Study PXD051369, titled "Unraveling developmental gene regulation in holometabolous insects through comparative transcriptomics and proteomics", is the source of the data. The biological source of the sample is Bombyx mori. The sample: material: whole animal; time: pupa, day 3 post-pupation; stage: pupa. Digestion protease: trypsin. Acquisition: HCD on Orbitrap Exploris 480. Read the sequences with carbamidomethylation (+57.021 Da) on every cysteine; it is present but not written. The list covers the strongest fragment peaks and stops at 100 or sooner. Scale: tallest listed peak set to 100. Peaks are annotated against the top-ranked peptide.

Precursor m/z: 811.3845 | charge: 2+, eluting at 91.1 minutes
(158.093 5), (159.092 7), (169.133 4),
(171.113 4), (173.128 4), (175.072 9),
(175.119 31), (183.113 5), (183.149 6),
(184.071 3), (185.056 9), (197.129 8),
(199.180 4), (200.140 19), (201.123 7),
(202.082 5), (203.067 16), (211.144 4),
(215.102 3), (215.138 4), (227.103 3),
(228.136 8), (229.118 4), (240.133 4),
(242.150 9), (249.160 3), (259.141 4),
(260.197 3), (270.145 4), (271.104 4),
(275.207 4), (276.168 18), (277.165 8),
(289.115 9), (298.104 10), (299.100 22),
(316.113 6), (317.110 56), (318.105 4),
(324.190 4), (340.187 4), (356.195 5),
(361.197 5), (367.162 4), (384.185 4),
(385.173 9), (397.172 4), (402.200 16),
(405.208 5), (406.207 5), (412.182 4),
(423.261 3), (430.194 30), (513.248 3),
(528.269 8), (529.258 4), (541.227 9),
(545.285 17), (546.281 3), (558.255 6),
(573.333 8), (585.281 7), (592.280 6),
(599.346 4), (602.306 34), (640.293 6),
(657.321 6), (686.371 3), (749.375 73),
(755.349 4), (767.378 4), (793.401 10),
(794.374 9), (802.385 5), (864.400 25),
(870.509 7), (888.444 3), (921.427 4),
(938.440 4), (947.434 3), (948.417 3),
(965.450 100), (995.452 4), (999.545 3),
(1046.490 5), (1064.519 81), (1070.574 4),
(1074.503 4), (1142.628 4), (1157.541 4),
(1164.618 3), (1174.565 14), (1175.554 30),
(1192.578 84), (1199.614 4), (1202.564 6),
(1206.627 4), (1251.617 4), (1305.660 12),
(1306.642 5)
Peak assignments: 175.12 (y1); 361.20 (y2); 545.29 (y4); 602.31 (y5); 749.38 (y6); 864.40 (y7); 965.45 (y8); 1064.52 (y9); 1192.58 (y10); 1305.66 (y11); 203.07 (b2); 317.11 (b3); 430.19 (b4); 558.26 (b5); 657.32 (b6); 158.09 (y1-NH3); 585.28 (y5-NH3); 947.43 (y8-H2O); 948.42 (y8-NH3); 1174.57 (y10-H2O); 1175.55 (y10-NH3); 185.06 (b2-H2O); 299.10 (b3-H2O); 412.18 (b4-H2O); 541.23 (b5-NH3); 640.29 (b6-NH3); 175.07 (a2); 289.12 (a3); 402.20 (a4); 802.39 (precursor-H2O++); 173.13 (internal VT-CO); 183.11 (internal VT-H2O); 184.07 (internal SN-H2O); 200.14 (internal NI-CO); 201.12 (internal VT); 202.08 (internal SN); 228.14 (internal NI); 242.15 (internal IQ); 356.20 (internal NIQ); 159.09 (imm W)
Putative peptide: DSNIQVTDFGPSWR
Est. probability: 99%
Elemental formula: C71H104N20O24
Monoisotopic mass: 1620.7532 Da
Share of listed intensity explained: 73%
Backbone bonds with an ion: 11 of 13
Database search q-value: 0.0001
Neutral mass: 1620.754 Da